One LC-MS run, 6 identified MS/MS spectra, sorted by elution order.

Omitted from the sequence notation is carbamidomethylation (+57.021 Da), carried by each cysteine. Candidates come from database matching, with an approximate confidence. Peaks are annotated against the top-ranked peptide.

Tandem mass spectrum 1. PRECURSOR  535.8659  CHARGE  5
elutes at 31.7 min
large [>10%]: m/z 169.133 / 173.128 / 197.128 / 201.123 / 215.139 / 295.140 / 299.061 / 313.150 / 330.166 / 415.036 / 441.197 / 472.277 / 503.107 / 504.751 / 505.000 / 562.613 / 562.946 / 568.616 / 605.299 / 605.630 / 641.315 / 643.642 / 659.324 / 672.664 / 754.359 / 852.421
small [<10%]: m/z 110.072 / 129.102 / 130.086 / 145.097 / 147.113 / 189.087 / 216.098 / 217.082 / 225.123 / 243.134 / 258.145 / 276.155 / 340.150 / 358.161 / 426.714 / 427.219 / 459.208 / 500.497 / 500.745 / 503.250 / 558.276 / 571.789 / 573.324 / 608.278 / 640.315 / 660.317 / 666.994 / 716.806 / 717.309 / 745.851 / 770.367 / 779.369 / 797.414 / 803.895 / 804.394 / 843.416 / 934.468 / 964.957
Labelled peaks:
imm. H: 110.072
y1-18: 129.102
y1-17: 130.086
y1: 147.113
int(PV-28): 169.133
a2: 173.128
int(DT-28): 189.087
int(PV): 197.128
b2: 201.123
int(LE-28): 215.139
int(SQ): 216.098
int(DT): 217.082
int(LE-18): 225.123
int(LE): 243.134
y2-18: 258.145
y2: 276.155
int(PSQ-18): 295.140
int(PSQ): 313.150
b3: 330.166
int(ELD-18): 340.150
int(ELD): 358.161
int(LDTP): 427.219
int(ELDT): 459.208
y4: 472.277
b5: 558.276
y15^3: 568.616
y10^2: 571.789
y5: 573.324
y11^2: 640.315
b6-18: 641.315
b6: 659.324
y18^3: 672.664
y13-17^2: 745.851
y13^2: 754.359
y7: 797.414
y14^2: 803.895
y14^2 13C: 804.394
b8: 843.416
y15^2: 852.421
y8: 934.468
Matches: {"SLELDTPSQPVNNHHAHSHTPVEK selected as M+1": "fairly confident, 90%"}
Matched intensity: 70% | Backbone bonds with an ion: 16 of 23 | From protein: Inhibitor of growth protein 3 (ING3, Q9NXR8) | Neutral mass: 2674.293 Da (M+1 peak)

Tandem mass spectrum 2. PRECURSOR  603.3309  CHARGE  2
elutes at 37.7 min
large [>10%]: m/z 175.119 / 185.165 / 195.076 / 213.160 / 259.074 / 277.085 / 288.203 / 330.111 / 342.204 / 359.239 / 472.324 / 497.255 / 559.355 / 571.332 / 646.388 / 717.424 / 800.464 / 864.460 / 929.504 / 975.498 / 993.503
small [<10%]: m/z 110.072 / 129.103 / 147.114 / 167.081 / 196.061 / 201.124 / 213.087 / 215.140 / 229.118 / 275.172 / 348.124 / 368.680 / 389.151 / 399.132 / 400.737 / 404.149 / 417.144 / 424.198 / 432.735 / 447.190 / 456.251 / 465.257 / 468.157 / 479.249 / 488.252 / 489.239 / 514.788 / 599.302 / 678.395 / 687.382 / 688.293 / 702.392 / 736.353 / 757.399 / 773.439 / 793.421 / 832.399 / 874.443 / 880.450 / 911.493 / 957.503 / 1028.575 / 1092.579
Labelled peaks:
y1: 175.119
a2: 185.165
int(SL): 201.124
b2: 213.160
int(VE): 229.118
int(EM[Oxidation]-18): 259.074
int(EM[Oxidation]): 277.085
y2: 288.203
int(EM[Oxidation]A-18): 330.111
b3: 342.204
int(EM[Oxidation]A): 348.124
y3: 359.239
y8-64^2: 400.737
y8^2: 432.735
int(VEM[Oxidation]A): 447.190
y9-64^2: 465.257
y4: 472.324
y9-18^2: 488.252
b4: 489.239
y9^2: 497.255
y5: 559.355
parent-64^2: 571.332
y6: 646.388
y7: 717.424
y8-64: 800.464
y8: 864.460
y9-64: 929.504
y9-18: 975.498
y9: 993.503
y10-64: 1028.575
y10: 1092.579
Matches: {"LVEM[Oxidation]ASSLAIR": "confident, 99%"}
Matched intensity: 83% | Backbone bonds with an ion: 10 of 10 | From protein: Transformation/transcription domain-associated protein (TRRAP, Q9Y4A5) | Neutral mass: 1204.647 Da

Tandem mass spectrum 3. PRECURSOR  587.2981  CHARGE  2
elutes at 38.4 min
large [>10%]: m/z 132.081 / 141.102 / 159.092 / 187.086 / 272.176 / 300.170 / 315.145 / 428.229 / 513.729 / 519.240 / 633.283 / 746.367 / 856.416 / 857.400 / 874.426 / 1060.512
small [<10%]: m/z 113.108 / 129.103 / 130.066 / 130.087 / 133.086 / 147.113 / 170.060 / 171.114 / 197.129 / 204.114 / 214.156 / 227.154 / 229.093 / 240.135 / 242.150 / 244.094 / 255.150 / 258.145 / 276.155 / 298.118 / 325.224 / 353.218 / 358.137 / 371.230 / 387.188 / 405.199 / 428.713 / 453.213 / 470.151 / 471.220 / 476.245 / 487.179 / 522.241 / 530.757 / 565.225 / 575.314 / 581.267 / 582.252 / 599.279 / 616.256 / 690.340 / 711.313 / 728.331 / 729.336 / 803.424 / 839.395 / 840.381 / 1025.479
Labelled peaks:
y1-18: 129.103
y1-17: 130.087
y1: 147.113
imm. W: 159.092
int(QI-28): 214.156
int(NN): 229.093
int(QI): 242.150
int(NQ[Deamidated]): 244.094
y2-18: 258.145
a2: 272.176
y2: 276.155
b2: 300.170
int(WQ): 315.145
int(NNQ[Deamidated]): 358.137
y3-18: 387.188
y3: 405.199
b3: 428.229
y7-18^2: 428.713
int(INNQ[Deamidated]): 471.220
int(NNQ[Deamidated]E): 487.179
y4: 519.240
y8-17^2: 522.241
y8^2: 530.757
y5-17: 616.256
y5: 633.283
y6-17: 729.336
y6: 746.367
y7-18: 856.416
y7-17: 857.400
y7: 874.426
y8: 1060.512
Matches: {"LWQINNQ[Deamidated]EK": "fairly confident, 90%", "LWQINN[Deamidated]QEK": "doubtful, 5%"}
Matched intensity: 72% | Backbone bonds with an ion: 8 of 8 | From protein: Forkhead box protein R2 (FOXR2, Q6PJQ5) | Neutral mass: 1172.582 Da

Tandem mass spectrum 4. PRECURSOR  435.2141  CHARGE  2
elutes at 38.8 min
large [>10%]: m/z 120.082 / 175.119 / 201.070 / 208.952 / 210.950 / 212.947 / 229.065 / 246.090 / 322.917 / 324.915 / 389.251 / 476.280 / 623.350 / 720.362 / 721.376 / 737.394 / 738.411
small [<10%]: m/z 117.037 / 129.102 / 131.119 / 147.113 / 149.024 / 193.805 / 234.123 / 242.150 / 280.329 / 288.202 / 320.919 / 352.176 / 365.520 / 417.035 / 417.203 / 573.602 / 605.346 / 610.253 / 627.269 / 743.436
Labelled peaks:
imm. F: 120.082
y1: 175.119
b2-17: 229.065
b2: 246.090
y2: 288.202
y3: 389.251
y4: 476.280
y5-18: 605.346
y5: 623.350
y6-17: 720.362
y6: 737.394
Matches: {"MNFSTLR selected as M+1": "fairly confident, 90%"}
Matched intensity: 50% | Backbone bonds with an ion: 6 of 6 | From protein: Proteasome maturation protein (POMP, Q9Y244) | Neutral mass: 868.414 Da (M+1 peak)

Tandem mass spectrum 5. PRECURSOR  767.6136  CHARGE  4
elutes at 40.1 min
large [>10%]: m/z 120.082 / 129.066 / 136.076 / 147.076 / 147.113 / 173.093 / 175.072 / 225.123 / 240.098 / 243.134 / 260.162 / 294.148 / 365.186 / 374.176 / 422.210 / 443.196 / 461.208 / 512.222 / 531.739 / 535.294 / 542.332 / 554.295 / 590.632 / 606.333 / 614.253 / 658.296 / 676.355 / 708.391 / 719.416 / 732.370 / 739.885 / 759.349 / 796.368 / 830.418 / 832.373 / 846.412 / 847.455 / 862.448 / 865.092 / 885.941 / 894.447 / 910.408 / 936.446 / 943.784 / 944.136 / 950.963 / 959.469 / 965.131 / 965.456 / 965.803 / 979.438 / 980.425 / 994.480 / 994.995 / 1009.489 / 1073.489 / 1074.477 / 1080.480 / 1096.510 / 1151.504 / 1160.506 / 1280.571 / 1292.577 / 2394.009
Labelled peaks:
imm. F: 120.082
imm. Y: 136.076
a2: 147.076
y1: 147.113
b2: 175.072
y3: 422.210
b11-18^2: 531.739
y4: 535.294
y5-64: 542.332
y5: 606.333
b7: 614.253
y11-17^2: 676.355
y6: 719.416
y13^2: 830.418
b9: 832.373
y7: 847.455
y14-64^2: 862.448
y14-17^2: 885.941
y14^2: 894.447
y25^3: 965.131
b10: 979.438
y16^2: 994.480
b11: 1080.480
b12: 1151.504
b13: 1280.571
Matches: {"SSSGSAHFAFTAEQYQQHQQQLALM[Oxidation]QK": "confident, 99%"}
Matched intensity: 38% | Backbone bonds with an ion: 14 of 26 | From protein: Enhancer of polycomb homolog 1 (EPC1, Q9H2F5) | Neutral mass: 3066.425 Da

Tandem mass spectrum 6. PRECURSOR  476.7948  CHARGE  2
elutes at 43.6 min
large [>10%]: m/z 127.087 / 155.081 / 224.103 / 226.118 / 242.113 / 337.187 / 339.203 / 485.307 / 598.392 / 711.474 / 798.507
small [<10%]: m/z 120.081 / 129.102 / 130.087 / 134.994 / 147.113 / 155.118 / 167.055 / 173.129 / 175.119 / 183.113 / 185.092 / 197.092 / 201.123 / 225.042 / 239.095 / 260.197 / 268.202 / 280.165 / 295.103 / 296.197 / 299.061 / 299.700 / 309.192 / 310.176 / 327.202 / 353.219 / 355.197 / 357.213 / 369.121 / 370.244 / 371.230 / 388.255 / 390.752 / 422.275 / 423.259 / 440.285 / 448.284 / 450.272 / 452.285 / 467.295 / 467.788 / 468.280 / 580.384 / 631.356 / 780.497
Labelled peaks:
a2: 127.087
y1-18: 129.102
y1-17: 130.087
y1: 147.113
b2: 155.081
int(SL-28): 173.129
int(SL-18): 183.113
int(PS): 185.092
int(SL): 201.123
b3-18: 224.103
int(PQ): 226.118
b3: 242.113
y2: 260.197
y5^2: 299.700
a4: 327.202
b4-18: 337.187
int(IPQ): 339.203
b4: 355.197
y3-18: 370.244
y3-17: 371.230
y3: 388.255
y7-18^2: 390.752
a5: 440.285
y8^2: 448.284
b5-18: 450.272
int(LIPQ): 452.285
y4-18: 467.295
parent-18^2: 467.788
b5: 468.280
y4: 485.307
y5: 598.392
y6: 711.474
y7-18: 780.497
y7: 798.507
Matches: {"GPSLIPQIK": "confident, 99%"}
Matched intensity: 87% | Backbone bonds with an ion: 8 of 8 | From protein: Enhancer of polycomb homolog 2 (EPC2, Q52LR7) | Neutral mass: 951.575 Da

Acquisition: Biological source: Homo sapiens. Protease for the digest: trypsin. Peptides were fragmented with HCD.